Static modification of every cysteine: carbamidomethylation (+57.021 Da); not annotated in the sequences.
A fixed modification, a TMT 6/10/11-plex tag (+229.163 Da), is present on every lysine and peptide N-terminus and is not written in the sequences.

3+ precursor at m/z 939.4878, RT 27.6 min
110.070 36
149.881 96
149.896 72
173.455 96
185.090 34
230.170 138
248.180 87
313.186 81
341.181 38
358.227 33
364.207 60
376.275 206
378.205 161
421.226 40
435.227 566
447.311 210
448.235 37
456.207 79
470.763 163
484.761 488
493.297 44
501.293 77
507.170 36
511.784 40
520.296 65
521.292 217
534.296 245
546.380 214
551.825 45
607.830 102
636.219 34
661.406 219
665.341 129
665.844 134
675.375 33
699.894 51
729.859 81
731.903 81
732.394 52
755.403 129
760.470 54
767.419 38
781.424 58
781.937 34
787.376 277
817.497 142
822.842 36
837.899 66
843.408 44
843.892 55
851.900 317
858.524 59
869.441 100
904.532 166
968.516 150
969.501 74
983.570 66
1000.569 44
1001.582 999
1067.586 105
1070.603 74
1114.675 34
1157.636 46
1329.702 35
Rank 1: AGYPHNVVFDEDEIPSGVDVAK
Certainty: very strong, 99%
Runners-up: -
Modified residues: only the fixed ones
Molecular formula: C121[13C]8H196N28[15N]2O40
Precursor mass error: -0.7 ppm
Organism: Arabidopsis thaliana
Neutral mass: 2815.442 Da
Stretches of unproven order: A1-G2, P4-H5
Peak labels: y1 at 376.28; y2 at 447.31; y3 at 546.38; y4 at 661.41; y5 at 760.47; y6 at 817.50; y7 at 904.53; y8 at 1001.58; y8++ at 501.29; y9 at 1114.68; b2 at 358.23; b3 at 521.29; b5 at 755.40; b5++ at 378.21; b6 at 869.44; b6++ at 435.23; b7 at 968.52; b7++ at 484.76; b8 at 1067.59; b8++ at 534.30; b9++ at 607.83; b10++ at 665.34; b11++ at 729.86; b12++ at 787.38; b13++ at 851.90; y8-H2O at 983.57; a3 at 493.30; int. PS at 185.09; int. NVV at 313.19; int. PSGV at 341.18; int. PSGVD at 456.21; int. FDED at 507.17; immonium H at 110.07; whole tag at 230.17; b10++ 13C at 665.84

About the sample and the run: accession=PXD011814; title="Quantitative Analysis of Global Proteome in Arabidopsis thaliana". The sample comes from Arabidopsis thaliana. The sample: material: seedling. The sample was digested using trypsin. Spectra from Q Exactive, fragmentation method HCD.